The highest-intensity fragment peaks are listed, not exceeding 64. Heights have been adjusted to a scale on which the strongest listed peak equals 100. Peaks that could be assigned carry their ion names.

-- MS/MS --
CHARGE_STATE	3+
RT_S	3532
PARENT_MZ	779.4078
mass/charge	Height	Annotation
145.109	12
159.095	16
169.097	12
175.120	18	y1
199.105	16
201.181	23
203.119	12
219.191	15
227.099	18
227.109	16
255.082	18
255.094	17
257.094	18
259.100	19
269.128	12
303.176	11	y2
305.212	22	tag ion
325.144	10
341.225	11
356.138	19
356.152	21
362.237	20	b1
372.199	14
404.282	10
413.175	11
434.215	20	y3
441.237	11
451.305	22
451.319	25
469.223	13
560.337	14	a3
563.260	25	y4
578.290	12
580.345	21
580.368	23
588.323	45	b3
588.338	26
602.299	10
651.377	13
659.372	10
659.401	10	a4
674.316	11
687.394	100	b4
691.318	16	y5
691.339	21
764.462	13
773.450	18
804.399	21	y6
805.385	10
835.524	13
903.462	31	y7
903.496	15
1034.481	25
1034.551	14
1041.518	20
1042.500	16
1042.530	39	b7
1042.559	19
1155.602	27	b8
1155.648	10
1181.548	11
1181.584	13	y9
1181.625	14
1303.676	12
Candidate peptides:
#1 [iTRAQ8plex]-GPEVPEELFMVLQEMQR 99%
Monoisotopic mass: 2335.1859 Da
Mass error: +6.7 ppm
Intensity explained: 37%
Cleavages seen: 12 of 16
From protein: Disease resistance R13L4/SHOC-2-like LRR domain-containing protein (Ahy_Scaffold1g107237, A0A444WV47)
Residues: 57-73
Species: Arachis hypogaea
Precursor neutral mass: 2335.202 Da

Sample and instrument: The sample was prepared from Arachis hypogaea. Sample conditions: run type: fraction series; material: shell; extract: high-pH reversed-phase peptide fraction; itraq channels: mixed treatment conditions. Cleaved with trypsin. MS/MS acquired on TripleTOF 5600.